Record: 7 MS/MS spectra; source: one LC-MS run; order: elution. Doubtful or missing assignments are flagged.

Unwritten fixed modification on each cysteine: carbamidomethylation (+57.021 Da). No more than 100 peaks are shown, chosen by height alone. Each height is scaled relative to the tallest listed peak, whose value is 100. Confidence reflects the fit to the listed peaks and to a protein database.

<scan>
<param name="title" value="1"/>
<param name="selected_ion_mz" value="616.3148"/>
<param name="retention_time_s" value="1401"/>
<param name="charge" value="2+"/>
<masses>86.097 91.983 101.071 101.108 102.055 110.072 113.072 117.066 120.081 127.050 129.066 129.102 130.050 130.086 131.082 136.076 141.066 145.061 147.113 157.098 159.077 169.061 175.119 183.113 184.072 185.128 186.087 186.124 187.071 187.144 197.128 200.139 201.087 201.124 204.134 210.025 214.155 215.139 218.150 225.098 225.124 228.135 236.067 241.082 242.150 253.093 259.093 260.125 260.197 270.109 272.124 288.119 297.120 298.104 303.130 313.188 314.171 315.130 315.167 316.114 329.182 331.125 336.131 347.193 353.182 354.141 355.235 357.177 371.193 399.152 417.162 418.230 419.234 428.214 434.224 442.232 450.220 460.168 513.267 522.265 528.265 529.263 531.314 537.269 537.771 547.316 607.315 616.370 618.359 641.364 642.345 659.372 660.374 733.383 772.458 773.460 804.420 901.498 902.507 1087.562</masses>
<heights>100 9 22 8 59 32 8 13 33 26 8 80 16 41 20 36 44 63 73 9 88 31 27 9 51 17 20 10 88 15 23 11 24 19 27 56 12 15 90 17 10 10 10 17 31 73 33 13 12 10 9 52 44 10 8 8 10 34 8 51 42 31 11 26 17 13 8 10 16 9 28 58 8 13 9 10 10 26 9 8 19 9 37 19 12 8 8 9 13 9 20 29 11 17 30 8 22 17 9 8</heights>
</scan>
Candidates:
#1 (carb)-TGEEIQIAEAK 90%
Fragment assignments: y1+ 147.113 | y2+ 218.150 | y3+ 347.193 | y4+ 418.230 | y5+ 531.314 | y6+ 659.372 | y7+ 772.458 | y8+ 901.498 | y10+ 1087.562 | b1+ 145.061 | b3+ 331.125 | b4+ 460.168 | y1-H2O+ 129.102 | y1-NH3+ 130.086 | y2-H2O+ 200.139 | y2-NH3+ 201.124 | y3-H2O+ 329.182 | y6-H2O+ 641.364 | y6-NH3+ 642.345 | b2-H2O+ 184.072 | a1+ 117.066 | a3+ 303.130 | internal-AEA 272.124 | internal-GEE-H2O 298.104 | internal-QIA 313.188 | internal-IAE 314.171 | internal-GEE 316.114 | internal-EIQ-H2O 353.182 | internal-IQI 355.235 | internal-EIQ 371.193 | internal-QIAE 442.232 | immonium L/I 86.097 | immonium Q 101.071 | immonium K 101.108 | immonium E 102.055 | y4+ isotope 419.234 | y6+ isotope 660.374 | y7+ isotope 773.460 | y8+ isotope 902.507

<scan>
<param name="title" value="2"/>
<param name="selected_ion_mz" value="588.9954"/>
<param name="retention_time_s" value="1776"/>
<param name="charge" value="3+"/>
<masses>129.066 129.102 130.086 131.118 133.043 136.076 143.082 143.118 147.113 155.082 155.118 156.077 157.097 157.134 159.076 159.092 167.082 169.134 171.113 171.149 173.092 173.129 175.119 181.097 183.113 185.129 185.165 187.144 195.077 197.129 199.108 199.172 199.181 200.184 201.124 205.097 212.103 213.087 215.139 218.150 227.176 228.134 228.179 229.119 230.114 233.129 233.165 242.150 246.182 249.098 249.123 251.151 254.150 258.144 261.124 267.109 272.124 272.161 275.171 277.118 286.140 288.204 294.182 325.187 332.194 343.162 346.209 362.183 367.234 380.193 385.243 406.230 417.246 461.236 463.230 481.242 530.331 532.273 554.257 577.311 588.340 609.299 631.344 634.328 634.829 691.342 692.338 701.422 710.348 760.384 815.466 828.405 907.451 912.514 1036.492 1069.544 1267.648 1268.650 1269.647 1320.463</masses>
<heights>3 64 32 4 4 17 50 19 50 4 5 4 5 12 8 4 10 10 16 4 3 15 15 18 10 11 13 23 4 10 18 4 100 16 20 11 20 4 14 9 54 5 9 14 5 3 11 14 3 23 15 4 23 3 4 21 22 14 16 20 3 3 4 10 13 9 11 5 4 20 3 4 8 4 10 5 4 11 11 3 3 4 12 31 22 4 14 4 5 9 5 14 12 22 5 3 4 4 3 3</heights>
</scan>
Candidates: none found

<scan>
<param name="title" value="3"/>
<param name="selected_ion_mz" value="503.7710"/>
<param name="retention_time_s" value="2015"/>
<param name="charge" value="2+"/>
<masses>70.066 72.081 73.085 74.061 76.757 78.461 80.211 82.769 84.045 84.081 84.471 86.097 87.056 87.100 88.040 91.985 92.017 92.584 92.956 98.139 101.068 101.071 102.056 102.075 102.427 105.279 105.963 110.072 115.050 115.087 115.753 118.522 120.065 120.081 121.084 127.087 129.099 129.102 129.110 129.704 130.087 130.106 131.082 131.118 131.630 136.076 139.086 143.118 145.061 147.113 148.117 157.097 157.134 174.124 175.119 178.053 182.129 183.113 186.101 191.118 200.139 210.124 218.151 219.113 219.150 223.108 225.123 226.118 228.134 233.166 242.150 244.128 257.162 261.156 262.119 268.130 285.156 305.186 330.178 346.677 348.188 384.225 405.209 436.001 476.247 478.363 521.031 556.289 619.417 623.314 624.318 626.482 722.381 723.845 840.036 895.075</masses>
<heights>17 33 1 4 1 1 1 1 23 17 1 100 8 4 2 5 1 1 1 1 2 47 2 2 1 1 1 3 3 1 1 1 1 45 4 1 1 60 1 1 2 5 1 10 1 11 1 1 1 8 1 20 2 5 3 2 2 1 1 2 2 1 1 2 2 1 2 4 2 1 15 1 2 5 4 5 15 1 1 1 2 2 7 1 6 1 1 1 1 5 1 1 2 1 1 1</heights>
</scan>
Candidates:
#1 (carb)-LQVFAGSNK 90%
Fragment assignments: y1+ 147.113 | y2+ 261.156 | y3+ 348.188 | y4+ 405.209 | y5+ 476.247 | y6+ 623.314 | y7+ 722.381 | b1+ 157.097 | b2+ 285.156 | b3+ 384.225 | y1-NH3+ 130.087 | y2-NH3+ 244.128 | y3-H2O+ 330.178 | b2-NH3+ 268.130 | a1+ 129.102 | a2+ 257.162 | internal-GS 145.061 | internal-FA-CO 191.118 | internal-QV-CO 200.139 | internal-FA 219.113 | internal-QV 228.134 | immonium V 72.081 | immonium Q-NH3 84.045 | immonium K-NH3 84.081 | immonium L/I 86.097 | immonium N 87.056 | immonium Q 101.071 | immonium F 120.081 | immonium V isotope 73.085 | immonium L/I isotope 87.100 | immonium Q isotope 102.075 | immonium F isotope 121.084 | y1+ isotope 148.117 | y6+ isotope 624.318

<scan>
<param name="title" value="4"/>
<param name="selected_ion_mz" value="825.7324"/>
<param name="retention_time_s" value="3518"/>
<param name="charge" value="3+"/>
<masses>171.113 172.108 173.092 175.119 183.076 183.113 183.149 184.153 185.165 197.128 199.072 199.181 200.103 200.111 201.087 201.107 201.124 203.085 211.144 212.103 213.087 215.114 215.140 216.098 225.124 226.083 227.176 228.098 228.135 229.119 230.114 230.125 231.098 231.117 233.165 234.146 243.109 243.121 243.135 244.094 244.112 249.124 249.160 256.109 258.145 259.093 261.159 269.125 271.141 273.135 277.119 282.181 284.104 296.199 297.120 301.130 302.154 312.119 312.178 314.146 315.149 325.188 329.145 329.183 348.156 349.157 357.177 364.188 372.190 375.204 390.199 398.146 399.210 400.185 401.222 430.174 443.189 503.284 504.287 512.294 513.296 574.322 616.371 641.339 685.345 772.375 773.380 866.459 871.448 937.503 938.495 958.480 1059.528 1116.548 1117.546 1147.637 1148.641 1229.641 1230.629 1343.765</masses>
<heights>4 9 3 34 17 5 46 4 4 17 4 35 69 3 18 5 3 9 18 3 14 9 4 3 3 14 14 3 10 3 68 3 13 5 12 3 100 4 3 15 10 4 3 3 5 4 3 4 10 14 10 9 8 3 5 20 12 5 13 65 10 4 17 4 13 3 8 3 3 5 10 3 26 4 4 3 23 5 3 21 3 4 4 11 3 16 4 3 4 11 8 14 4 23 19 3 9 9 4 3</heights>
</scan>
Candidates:
#1 (carb)-AQAEFINWNELGTSVMEISHR 85%
Fragment assignments: y1+ 175.119 | y2+ 312.178 | y3+ 399.210 | y3++ 200.111 | y4+ 512.294 | y5+ 641.339 | y6+ 772.375 | y7+ 871.448 | y8+ 958.480 | y9+ 1059.528 | y10+ 1116.548 | y11+ 1229.641 | b2+ 243.109 | b3+ 314.146 | b4+ 443.189 | b2-NH3+ 226.083 | b3-NH3+ 297.120 | a2+ 215.114 | internal-QAE 329.145 | internal-AEF 348.156 | internal-NEL 357.177 | internal-EFI-H2O 372.190 | internal-FIN 375.204 | internal-EFI 390.199 | internal-WNE 430.174 | b3+ isotope 315.149 | internal-AEF isotope 349.157 | y4+ isotope 513.296 | y6+ isotope 773.380 | y10+ isotope 1117.546

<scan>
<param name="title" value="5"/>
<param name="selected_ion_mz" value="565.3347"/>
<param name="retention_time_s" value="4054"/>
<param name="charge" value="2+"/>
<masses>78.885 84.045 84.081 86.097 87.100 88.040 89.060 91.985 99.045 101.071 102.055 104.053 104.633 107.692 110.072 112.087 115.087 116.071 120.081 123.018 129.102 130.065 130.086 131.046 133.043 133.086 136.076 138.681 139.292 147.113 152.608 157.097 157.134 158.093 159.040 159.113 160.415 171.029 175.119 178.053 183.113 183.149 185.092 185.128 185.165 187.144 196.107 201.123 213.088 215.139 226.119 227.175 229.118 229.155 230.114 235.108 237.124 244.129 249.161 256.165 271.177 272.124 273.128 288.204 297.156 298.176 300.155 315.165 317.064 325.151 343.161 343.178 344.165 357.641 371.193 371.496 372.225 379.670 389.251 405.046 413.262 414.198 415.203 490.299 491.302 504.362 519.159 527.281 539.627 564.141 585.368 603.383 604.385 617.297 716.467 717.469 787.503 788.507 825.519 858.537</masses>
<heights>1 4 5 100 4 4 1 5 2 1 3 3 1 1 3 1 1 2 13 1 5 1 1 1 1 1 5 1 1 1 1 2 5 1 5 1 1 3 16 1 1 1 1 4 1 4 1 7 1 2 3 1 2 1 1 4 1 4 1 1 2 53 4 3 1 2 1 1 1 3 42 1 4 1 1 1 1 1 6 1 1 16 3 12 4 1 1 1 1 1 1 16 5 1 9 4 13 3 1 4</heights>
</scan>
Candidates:
#1 (carb)-DLAAILTTLR 90%
Fragment assignments: y1+ 175.119 | y2+ 288.204 | y3+ 389.251 | y4+ 490.299 | y5+ 603.383 | y6+ 716.467 | y7+ 787.503 | y8+ 858.537 | b1+ 159.040 | b2+ 272.124 | b3+ 343.161 | b4+ 414.198 | b5+ 527.281 | y1-NH3+ 158.093 | y2-NH3+ 271.177 | y3-NH3+ 372.225 | y5-H2O+ 585.368 | b3-H2O+ 325.151 | a1+ 131.046 | a2+ 244.129 | a3+ 315.165 | internal-LA-CO 157.134 | internal-LA 185.128 | internal-LT-CO 187.144 | internal-LT 215.139 | internal-IL 227.175 | internal-LAA 256.165 | immonium L/I 86.097 | immonium D 88.040 | immonium R-NH3 112.087 | immonium L/I isotope 87.100 | b2+ isotope 273.128 | b3+ isotope 344.165 | b4+ isotope 415.203 | y4+ isotope 491.302 | y5+ isotope 604.385 | y6+ isotope 717.469 | y7+ isotope 788.507

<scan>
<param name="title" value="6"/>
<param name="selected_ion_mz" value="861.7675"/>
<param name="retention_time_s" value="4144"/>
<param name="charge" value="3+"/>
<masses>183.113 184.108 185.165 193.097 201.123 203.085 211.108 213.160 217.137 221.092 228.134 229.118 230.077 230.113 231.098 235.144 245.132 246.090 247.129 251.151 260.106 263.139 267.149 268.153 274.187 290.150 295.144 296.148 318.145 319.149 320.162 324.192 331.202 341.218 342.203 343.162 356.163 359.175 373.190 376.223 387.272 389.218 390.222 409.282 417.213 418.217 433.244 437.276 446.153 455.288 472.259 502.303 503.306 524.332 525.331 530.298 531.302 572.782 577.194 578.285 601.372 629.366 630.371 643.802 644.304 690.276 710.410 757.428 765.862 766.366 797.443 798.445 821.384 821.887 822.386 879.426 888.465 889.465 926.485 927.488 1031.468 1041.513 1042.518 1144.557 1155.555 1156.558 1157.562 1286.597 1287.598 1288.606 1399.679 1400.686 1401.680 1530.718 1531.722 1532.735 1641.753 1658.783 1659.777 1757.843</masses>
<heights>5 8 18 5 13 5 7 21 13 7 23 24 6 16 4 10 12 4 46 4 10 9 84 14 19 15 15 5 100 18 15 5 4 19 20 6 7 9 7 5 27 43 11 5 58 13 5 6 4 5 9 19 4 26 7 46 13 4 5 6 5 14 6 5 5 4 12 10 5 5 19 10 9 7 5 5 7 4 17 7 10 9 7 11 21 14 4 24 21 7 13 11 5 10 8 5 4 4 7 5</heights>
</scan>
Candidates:
#1 FFPGYVLVQMLMNDESWHLVR as its M+2 isotope 99%
Fragment assignments: y2+ 274.187 | y3+ 387.272 | y4+ 524.332 | y5+ 710.410 | y6+ 797.443 | y7+ 926.485 | y8+ 1041.513 | y9+ 1155.555 | y9++ 578.285 | y10+ 1286.597 | y10++ 643.802 | y11+ 1399.679 | y12+ 1530.718 | y12++ 765.862 | y13+ 1658.783 | y14+ 1757.843 | y14++ 879.426 | b2+ 295.144 | y13-NH3+ 1641.753 | y13-NH3++ 821.384 | a2+ 267.149 | internal-PGY 318.145 | internal-GYV 320.162 | internal-LVQ 341.218 | internal-VQM 359.175 | internal-QML 373.190 | internal-YVL 376.223 | internal-PGYV 417.213 | internal-GYVL 433.244 | internal-NDES 446.153 | internal-LVQM 472.259 | internal-PGYVL 530.298 | internal-PGYVLV 629.366 | a2+ isotope 268.153 | b2+ isotope 296.148 | internal-PGY isotope 319.149 | internal-PGYV isotope 418.217 | y4+ isotope 525.331 | internal-PGYVL isotope 531.302 | internal-PGYVLV isotope 630.371 | y10++ isotope 644.304 | y12++ isotope 766.366 | y6+ isotope 798.445 | y13-NH3++ isotope 821.887 | y13-NH3++ 2nd isotope 822.386 | y7+ isotope 927.488 | y8+ isotope 1042.518 | y9+ isotope 1156.558 | y9+ 2nd isotope 1157.562 | y10+ isotope 1287.598 | y10+ 2nd isotope 1288.606 | y11+ isotope 1400.686 | y11+ 2nd isotope 1401.680 | y12+ isotope 1531.722 | y12+ 2nd isotope 1532.735 | y13+ isotope 1659.777

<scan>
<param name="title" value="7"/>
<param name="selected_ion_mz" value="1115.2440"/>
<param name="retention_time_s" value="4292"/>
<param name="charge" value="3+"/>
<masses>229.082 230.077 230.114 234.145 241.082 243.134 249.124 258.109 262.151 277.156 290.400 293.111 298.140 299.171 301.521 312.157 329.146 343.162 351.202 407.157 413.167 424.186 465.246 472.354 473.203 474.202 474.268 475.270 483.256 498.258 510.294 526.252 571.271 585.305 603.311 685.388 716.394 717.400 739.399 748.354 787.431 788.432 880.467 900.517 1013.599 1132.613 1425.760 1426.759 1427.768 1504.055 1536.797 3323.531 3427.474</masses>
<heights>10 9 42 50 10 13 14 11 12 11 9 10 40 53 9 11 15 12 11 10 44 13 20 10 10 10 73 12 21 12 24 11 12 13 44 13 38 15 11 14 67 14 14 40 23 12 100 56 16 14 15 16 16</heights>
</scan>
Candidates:
#1 NALTTIALAQEESFEGLEPAEDLLALEGLER as its M+1 isotope 90%
Fragment assignments: y4+ 474.268 | y5+ 603.311 | y6+ 716.394 | y7+ 787.431 | y8+ 900.517 | y9+ 1013.599 | y13+ 1425.760 | b3+ 299.171 | b7+ 685.388 | y5-H2O+ 585.305 | y14-H2O+ 1536.797 | b5-H2O+ 483.256 | internal-QE-CO 230.114 | internal-LE 243.134 | internal-QE 258.109 | internal-EPA 298.140 | internal-AQE 329.146 | internal-PAED 413.167 | internal-PAEDL 526.252 | y4+ isotope 475.270 | y6+ isotope 717.400 | y7+ isotope 788.432 | y13+ isotope 1426.759 | y13+ 2nd isotope 1427.768

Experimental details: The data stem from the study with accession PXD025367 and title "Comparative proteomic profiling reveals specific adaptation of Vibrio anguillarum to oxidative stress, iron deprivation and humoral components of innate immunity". The analysed material came from Vibrio anguillarum. Protease used: trypsin. Spectra from Q Exactive, fragmentation method HCD.